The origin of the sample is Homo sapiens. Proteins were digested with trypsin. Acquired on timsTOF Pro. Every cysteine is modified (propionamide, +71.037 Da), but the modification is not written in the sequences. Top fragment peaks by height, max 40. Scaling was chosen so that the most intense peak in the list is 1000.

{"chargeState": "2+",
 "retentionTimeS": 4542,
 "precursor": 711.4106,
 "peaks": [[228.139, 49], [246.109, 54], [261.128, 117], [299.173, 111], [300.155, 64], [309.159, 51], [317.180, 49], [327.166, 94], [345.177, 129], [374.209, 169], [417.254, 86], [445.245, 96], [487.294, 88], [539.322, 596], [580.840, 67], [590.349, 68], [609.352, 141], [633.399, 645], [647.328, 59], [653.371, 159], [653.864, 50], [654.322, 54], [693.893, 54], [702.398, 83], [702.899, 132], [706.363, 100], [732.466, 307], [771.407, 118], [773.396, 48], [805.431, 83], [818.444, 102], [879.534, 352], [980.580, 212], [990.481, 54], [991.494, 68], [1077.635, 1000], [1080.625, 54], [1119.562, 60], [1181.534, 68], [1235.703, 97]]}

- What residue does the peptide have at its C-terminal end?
  Lysine, symbol K.

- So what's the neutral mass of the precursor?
  1420.807 Da, found by subtracting 1.00728 from the m/z and multiplying the difference by 2.

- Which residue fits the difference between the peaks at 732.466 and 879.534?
  Spacing 147.068 -> phenylalanine (F), residue mass 147.068.

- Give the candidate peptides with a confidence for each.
  VSGTPTFVPYLIK
Estimated confidence: 99%

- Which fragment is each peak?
  * 246.109 = internal SGT
* 300.155 = internal TPT
* 317.180 = a4
* 327.166 = b4-H2O
* 345.177 = b4
* 374.209 = internal PYL
* 445.245 = internal PTFV
* 487.294 = internal PYLI
* 539.322 = y9++
* 580.840 = y10-H2O++
* 609.352 = y11-H2O++
* 633.399 = y5
* 702.398 = prec-H2O++
* 702.899 = prec-NH3++
* 732.466 = y6
* 771.407 = b8-H2O
* 879.534 = y7
* 980.580 = y8
* 1077.635 = y9
* 1235.703 = y11

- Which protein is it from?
  Neuronal cell adhesion molecule (NRCAM, Q92823), residues 808 to 820.

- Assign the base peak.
  m/z: 1077.635 | Ion: y9 | Description: the last 9 residues (PTFVPYLIK), charge 1+

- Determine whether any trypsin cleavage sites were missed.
  Zero.